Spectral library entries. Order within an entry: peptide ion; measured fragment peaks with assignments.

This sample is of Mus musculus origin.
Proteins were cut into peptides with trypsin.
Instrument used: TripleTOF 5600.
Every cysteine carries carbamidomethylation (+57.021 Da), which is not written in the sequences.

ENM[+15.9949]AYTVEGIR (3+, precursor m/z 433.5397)
102.06 19 a1
136.07 16 Imm-Y
139.13 16
143.12 19
175.12 13 y1
208.07 29
209.06 14
229.13 13 y4-NH3 2+
255.15 16
271.17 12 y2-NH3
316.10 9
327.14 8
328.20 16 y3-NH3
335.13 19
345.22 54 y3
373.11 54 b3-H2O
391.13 22 b3
456.25 16
474.26 100 y4
476.27 5
498.20 13
573.34 35 y5
609.26 9
644.28 5
646.26 5
672.40 53
675.40 5
691.26 5
708.26 11 b6-H2O
819.41 5
Match confidence: firm

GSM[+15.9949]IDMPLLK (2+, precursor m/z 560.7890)
120.05 15
130.09 15
147.11 22 y1
148.04 12
210.09 20
211.15 25
219.08 15
229.12 11
233.14 17
242.19 15
243.14 15
258.13 17
260.20 62 y2
274.09 28 b3-H2O
282.10 13
292.10 65 b3
302.15 12
312.16 24
324.18 20
324.23 20 internal PLL
342.15 12
342.19 22
344.13 29
371.22 17
372.69 15
373.28 12 y3
386.23 22
405.18 20 b4
416.20 15
433.22 42
439.20 11
455.26 17
457.21 25
466.24 12
470.33 80 y4
470.35 33
480.22 13
481.75 11
482.24 11
502.19 23 b5-H2O
517.31 13
518.30 19
520.29 22
520.29 10
521.28 20
523.26 12
546.30 25
548.29 22
574.31 13
576.29 14
601.37 62 y5
618.32 15
633.23 13 b6-H2O
633.32 12
633.36 12
634.36 30
634.39 22
647.35 29
651.23 15
661.35 42
661.38 15
671.35 13
716.36 17
716.39 97 y6
716.41 25
717.37 18
726.40 12
731.36 11
737.33 10
737.42 13
738.41 8
744.37 10
745.38 18
761.37 45
762.42 15
778.36 13
819.44 17
820.45 21
829.42 11
829.47 52
829.49 100 y7
829.52 17
832.41 13
847.46 20
912.43 12
917.44 10
930.45 13
934.52 12
943.48 10
962.48 15
974.47 15 b9
976.52 13 y8
1007.49 12
1021.52 10
1045.52 28
1063.54 31
1063.54 12 y9
1108.55 5
1128.56 5
1175.64 19
Match confidence: firm